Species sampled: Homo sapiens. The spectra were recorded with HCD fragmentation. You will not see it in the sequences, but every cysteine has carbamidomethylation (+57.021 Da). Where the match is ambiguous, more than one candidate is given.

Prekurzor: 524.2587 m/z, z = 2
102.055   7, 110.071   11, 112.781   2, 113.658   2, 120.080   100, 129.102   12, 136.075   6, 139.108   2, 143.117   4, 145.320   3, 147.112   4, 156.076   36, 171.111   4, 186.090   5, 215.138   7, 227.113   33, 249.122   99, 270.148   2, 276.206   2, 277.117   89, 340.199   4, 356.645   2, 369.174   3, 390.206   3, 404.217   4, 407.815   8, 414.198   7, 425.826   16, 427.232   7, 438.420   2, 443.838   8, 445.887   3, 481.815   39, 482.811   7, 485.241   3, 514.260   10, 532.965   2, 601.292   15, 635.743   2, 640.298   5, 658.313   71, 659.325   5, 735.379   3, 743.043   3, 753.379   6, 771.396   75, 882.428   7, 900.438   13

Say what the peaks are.
156.076 -> y1 +H, 227.113 -> y2 +A, 340.199 -> y3 +I, 427.232 -> y4 +S, 514.260 -> y5 +S, 601.292 -> y6 +S, 658.313 -> y7 +G, 771.396 -> y8 +L, 900.438 -> y9 +E, 277.117 -> b2 +FE, 640.298 -> y7-18, 753.379 -> y8-18, 882.428 -> y9-18, 249.122 -> a2, 143.117 -> int LG-28, 171.111 -> int LG, 102.055 -> immonium E, 110.071 -> immonium H, 120.080 -> immonium F

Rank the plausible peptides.
  FELGSSSIAH, near certain

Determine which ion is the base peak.
Ion: immonium F. m/z: 120.080. Corresponds to the immonium ion of phenylalanine.

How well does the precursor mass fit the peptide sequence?
Since the calculated m/z is 524.2589, the error works out to -0.4 ppm.

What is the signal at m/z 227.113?
What appears at m/z 227.113 is y2, namely the last 2 residues (AH), charge 1+.